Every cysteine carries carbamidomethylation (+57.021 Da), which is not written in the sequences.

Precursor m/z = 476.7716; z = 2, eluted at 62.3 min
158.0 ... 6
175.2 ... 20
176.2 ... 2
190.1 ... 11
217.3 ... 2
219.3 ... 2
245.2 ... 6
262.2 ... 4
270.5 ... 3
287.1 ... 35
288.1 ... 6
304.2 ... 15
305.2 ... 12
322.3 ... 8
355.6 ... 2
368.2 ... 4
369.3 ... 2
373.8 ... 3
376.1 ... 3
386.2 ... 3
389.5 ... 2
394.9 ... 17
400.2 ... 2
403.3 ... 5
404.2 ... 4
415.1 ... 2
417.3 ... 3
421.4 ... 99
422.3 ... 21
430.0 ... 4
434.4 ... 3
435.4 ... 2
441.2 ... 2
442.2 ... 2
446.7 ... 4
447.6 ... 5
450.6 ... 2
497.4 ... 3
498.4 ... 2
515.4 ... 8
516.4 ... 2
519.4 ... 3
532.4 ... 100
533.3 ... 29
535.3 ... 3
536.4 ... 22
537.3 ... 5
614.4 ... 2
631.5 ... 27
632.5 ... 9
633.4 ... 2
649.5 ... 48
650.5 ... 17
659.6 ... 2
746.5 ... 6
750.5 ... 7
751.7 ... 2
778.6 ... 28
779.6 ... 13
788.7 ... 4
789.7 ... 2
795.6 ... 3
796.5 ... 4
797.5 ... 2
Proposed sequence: FRIDVFR
Est. probability: 99%
Calculated monoisotopic mass: 951.5290 Da
Precursor mass error: -0.4 ppm
Intensity explained: 75%
Cleavages seen: 5 of 6
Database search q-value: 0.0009
Protein: Zona pellucida sperm-binding protein 3 (ZP3, P79762)
Protein's organism: Gallus gallus
Measured neutral mass: 951.529 Da
Residues the ladder does not order: F1-R2
Marked peaks: 175.2 [y1], 287.1 [b2-17], 304.2 [b2], 322.3 [y2], 400.2 [b3-17], 417.3 [b3], 421.4 [y3], 422.3 [y3 isotope], 515.4 [b4-17], 516.4 [b4-17 isotope], 519.4 [y4-17], 532.4 [b4], 533.3 [b4 isotope], 536.4 [y4], 537.3 [y4 isotope], 614.4 [b5-17], 631.5 [b5], 649.5 [y5], 650.5 [y5 isotope], 750.5 [a6], 778.6 [b6], 779.6 [b6 isotope]

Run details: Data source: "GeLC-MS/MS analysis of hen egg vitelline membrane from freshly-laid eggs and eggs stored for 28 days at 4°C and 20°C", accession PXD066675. Species sampled: Gallus gallus. Sample conditions: strain: Lohmann Tradition laying hens; material: egg vitelline membrane; time: 28 days storage; treatment: storage at 4 °C. Proteolytic enzyme: trypsin. Run on LTQ Orbitrap Velos. The fragment scans are low resolution (about ±0.5 m/z).